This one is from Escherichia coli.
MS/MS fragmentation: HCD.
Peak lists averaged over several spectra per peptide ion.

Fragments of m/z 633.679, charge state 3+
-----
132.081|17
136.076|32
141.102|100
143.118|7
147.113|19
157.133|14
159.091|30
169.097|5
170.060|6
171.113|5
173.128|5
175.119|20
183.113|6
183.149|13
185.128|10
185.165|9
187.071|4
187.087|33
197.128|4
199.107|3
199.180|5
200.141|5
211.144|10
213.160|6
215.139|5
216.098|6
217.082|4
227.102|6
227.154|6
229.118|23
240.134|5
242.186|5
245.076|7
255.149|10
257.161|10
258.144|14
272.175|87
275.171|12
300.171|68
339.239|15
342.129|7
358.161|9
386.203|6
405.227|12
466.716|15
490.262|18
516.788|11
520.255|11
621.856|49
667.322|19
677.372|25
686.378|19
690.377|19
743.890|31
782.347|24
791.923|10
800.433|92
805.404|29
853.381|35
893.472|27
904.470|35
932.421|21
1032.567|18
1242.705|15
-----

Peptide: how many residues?
It has 16 residues.

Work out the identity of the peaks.
147.113 [y1 +K], 275.171 [y2 +Q], 490.262 [y4 +SQ], 690.377 [y6 +SL], 805.404 [y7 +D], 904.470 [y8 +V], 1032.567 [y9 +K], 516.788 [y9²⁺], 1242.705 [y11 +PL], 621.856 [y11²⁺], 686.378 [y12²⁺ +E], 743.890 [y13²⁺ +D], 800.433 [y14²⁺ +L], 893.472 [y15²⁺ +W], 300.171 [b2 +LW], 257.161 [y2-H2O], 258.144 [y2-NH3], 386.203 [y3-NH3], 677.372 [y12-H2O²⁺], 791.923 [y14-NH3²⁺], 272.175 [a2], 183.149 [PL-CO internal], 199.107 [EP-CO internal], 211.144 [PL internal], 216.098 [SQ internal], 217.082 [DE-CO internal], 227.102 [EP internal], 229.118 [LD internal], 242.186 [LK internal], 245.076 [DE internal], 339.239 [PLK internal], 342.129 [DEP internal], 358.161 [LDE internal], 159.091 [imm W]

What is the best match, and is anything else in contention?
1. LWLDEPLKVDSLSQQK | very strong, 99%

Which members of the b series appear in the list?
b2.